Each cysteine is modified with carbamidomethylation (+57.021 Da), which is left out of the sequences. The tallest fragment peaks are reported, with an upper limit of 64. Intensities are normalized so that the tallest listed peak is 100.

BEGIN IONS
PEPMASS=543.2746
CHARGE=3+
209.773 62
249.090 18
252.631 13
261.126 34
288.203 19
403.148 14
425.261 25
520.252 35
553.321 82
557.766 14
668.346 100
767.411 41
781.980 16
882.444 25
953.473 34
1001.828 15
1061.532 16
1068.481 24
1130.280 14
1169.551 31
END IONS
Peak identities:
y2 288.203
y3 425.261
y5 553.321
y6 668.346
y7 767.411
y8 882.444
y9 953.473
y11 1169.551
int(M[Oxidation]T) 249.090
int(TDAD) 403.148
Ranked matches:
* IVVM[Oxidation]TDADVDGAHIR [99%]
Elemental formula: C68H114N20O24S
Explained intensity: 62%
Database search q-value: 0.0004
Precursor neutral mass: 1626.802 Da
Order taken from the database: I1-M4, T5-D6, G11-A12, I14-R15

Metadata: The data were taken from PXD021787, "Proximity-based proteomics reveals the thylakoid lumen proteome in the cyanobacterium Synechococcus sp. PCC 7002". Organisms in this study: Synechococcus sp. and Picosynechococcus sp. PCC 7002. Digestion of the proteins employed trypsin. These spectra were measured on Q Exactive HF-X. Fragment peaks have been charge-reduced to 1+ wherever their charge could be determined.